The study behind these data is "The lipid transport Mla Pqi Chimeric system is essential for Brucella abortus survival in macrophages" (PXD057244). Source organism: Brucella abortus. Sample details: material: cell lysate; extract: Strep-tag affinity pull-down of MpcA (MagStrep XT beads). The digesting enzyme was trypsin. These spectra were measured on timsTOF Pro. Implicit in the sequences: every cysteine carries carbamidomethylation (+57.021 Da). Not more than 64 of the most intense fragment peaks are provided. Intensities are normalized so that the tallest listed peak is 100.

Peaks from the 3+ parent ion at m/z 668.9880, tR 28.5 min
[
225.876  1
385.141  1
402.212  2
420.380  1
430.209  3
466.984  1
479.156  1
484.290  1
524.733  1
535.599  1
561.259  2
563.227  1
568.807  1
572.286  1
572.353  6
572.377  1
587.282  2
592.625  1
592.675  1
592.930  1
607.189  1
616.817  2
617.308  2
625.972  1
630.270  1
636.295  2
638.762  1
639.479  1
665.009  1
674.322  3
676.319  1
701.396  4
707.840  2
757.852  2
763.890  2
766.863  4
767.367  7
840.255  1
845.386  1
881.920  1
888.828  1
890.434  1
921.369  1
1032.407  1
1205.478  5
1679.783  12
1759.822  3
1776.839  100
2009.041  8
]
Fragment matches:
572.353 y5
701.396 y6 +E
674.322 y12^2
766.863 y14^2 +GQ
1679.783 y15 +F
1776.839 y16 +P
625.972 y17^3 +V
484.290 y4-NH3
757.852 y14-H2O^2
1759.822 y16-NH3
430.209 int. PFGQ
767.367 y14^2+i
Ranking:
1. EVPFGQDGSYSHEAIVNR: good, 90%
Modified residues: none | Formula: C87H129N25O30 | Calculated monoisotopic mass: 2003.9337 Da | Matched intensity: 71% | Cleavages seen: 7 of 17 | Source protein: Methionine--tRNA ligase (metG, Q57DD3) | Species: Brucella abortus | Residues the ladder does not order: G5-Q6, D7-H12, A14-R18